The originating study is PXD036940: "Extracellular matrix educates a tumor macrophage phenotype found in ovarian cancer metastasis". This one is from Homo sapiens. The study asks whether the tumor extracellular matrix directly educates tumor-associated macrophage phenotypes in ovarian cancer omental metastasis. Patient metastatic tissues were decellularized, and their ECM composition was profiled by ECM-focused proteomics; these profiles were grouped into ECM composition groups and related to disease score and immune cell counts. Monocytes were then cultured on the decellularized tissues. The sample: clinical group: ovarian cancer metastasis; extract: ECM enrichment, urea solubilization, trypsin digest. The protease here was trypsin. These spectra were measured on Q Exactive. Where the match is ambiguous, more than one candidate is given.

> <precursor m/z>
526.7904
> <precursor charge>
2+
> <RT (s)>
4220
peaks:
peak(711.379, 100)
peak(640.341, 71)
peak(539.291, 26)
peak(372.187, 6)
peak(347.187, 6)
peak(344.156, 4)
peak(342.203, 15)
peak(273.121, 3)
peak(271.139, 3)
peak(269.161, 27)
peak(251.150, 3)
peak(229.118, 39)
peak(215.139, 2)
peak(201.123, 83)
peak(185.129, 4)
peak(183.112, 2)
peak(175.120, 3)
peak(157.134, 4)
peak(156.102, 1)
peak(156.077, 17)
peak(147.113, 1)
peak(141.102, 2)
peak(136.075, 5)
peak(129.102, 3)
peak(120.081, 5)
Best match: DILATNGVIH (0.99)
PTMs: none
Calculated mass: 1051.5662 Da
Precursor error: +0.0 ppm
Explained intensity: 95%
Backbone bonds with an ion: 6 of 9
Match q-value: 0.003
Observed mass: 1051.566 Da
Order not fixed by the main ion series: D1-I2, N6-V8
Ions assigned: 156.08 [y1]; 269.16 [y2]; 539.29 [y5]; 640.34 [y6]; 711.38 [y7]; 229.12 [b2]; 342.20 [b3]; 251.15 [y2-H2O]; 347.19 [y7-H2O++]; 201.12 [a2]; 157.13 [int. LA-CO]; 185.13 [int. LA]; 271.14 [int. NGV]; 273.12 [int. TNG]; 344.16 [int. ATNG]; 372.19 [int. TNGV]